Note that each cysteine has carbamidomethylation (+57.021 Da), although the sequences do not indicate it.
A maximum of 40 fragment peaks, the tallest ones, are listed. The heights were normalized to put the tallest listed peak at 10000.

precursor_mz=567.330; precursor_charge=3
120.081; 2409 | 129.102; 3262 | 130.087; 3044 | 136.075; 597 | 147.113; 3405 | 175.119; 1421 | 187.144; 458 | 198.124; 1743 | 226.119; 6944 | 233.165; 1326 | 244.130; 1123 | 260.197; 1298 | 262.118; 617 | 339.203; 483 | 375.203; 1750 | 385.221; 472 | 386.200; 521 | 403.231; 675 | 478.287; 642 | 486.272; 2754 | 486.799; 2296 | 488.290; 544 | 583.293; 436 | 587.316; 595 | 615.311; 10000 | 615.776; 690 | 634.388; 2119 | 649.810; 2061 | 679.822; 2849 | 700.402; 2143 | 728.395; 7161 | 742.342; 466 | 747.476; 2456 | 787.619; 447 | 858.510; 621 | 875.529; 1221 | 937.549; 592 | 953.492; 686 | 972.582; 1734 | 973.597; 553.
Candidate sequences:
  TRIDELPQLFNILK | 99%
Modifications: none; Cleavages seen: 9 of 13; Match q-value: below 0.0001; Stretches of unproven order: T1-D4, F10-N11
Peak assignments: y_1+ (147.113), y_2+ (260.197), y_3++ (187.144), y_5+ (634.388), y_6+ (747.476), y_7+ (875.529), y_8+ (972.582), y_8++ (486.799), b_4+ (486.272), b_5+ (615.311), b_6+ (728.395), b_8+ (953.492), y_1-H2O+ (129.102), y_1-NH3+ (130.087), y_7-NH3+ (858.510), y_8-NH3++ (478.287), a_5+ (587.316), a_6+ (700.402), internal-PQ-CO (198.124), internal-PQ (226.119), internal-FN (262.118), internal-LPQ (339.203), internal-LFN (375.203), internal-RID (385.221), internal-LFNI (488.290), imm(F) (120.081)

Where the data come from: This one is from Paracoccus denitrificans PD1222. The sample: strain: PD1222; material: cells; time: mid-exponential phase; extract: SDS lysate, tryptic peptides (SP3). The peptides result from digestion with trypsin. Instrument for these spectra: Q Exactive.